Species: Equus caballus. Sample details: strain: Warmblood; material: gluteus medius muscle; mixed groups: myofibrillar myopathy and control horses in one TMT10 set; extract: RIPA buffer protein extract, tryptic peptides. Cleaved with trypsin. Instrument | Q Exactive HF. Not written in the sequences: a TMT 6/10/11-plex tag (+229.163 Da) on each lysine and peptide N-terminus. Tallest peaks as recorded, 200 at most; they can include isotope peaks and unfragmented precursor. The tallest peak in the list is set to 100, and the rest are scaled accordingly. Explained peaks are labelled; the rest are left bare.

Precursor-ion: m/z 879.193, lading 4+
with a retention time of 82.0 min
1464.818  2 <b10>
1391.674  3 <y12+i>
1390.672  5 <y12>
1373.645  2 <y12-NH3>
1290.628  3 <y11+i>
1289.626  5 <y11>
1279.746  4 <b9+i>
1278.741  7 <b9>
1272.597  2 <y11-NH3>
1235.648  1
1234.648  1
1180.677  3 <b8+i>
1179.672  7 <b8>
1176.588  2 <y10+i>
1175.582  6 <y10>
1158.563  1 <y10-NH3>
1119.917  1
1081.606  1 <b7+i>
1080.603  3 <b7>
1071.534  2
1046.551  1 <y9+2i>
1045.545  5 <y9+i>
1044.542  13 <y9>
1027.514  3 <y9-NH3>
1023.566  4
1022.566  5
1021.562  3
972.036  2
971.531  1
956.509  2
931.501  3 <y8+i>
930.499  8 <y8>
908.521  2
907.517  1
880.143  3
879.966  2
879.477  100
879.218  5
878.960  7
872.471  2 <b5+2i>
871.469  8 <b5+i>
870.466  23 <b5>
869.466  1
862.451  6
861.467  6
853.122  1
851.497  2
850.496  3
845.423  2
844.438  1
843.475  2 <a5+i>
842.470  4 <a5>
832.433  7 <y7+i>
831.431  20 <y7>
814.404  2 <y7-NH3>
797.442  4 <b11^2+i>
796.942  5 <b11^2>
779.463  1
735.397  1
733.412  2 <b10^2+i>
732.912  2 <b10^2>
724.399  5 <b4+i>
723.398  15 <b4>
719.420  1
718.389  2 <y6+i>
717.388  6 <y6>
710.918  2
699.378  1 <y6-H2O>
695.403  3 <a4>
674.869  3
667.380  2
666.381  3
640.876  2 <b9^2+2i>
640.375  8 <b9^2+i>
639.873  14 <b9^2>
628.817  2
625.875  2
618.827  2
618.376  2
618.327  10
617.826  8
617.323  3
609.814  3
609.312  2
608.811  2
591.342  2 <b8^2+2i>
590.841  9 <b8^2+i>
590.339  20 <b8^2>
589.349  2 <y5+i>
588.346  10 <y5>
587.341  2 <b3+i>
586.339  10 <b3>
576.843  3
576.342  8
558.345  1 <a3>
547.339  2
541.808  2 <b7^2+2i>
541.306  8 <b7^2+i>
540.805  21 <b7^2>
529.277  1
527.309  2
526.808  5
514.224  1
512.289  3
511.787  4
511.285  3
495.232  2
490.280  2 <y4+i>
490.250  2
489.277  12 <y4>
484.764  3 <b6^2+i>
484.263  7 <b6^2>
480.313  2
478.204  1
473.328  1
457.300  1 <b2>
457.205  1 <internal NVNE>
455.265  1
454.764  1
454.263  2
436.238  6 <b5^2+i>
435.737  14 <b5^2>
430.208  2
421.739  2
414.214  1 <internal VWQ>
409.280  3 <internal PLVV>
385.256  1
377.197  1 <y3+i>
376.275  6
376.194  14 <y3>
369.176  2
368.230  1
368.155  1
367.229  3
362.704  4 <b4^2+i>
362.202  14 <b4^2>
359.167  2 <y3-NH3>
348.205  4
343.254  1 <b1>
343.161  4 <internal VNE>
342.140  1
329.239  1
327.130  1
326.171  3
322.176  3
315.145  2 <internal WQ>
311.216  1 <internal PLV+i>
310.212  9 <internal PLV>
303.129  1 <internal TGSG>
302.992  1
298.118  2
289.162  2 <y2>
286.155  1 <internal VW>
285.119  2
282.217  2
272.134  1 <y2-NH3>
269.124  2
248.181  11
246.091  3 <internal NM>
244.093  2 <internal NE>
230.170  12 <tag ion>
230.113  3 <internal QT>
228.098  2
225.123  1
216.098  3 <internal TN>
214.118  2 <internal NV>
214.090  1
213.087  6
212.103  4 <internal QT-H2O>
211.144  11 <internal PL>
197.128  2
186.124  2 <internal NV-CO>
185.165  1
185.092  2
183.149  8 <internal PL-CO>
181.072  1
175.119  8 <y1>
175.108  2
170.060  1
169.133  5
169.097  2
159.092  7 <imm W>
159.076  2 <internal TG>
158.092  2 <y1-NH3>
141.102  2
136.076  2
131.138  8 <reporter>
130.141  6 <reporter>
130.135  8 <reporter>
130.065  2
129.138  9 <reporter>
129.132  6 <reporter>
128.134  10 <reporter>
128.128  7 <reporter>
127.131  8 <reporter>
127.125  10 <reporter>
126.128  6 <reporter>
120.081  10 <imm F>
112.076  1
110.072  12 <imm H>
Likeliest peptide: LNEHFPLVVWQTGSGTQTNMNVNEVISNR (prob. 99%)
Modifications: only the fixed ones; Elemental formula: C150[13C]4H242N43[15N]O48S; Calculated mass: 3512.7673 Da; Bond coverage: 23 of 28; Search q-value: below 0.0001; Observed mass: 3512.743 Da; Order not shown by the fragments: T12-Q17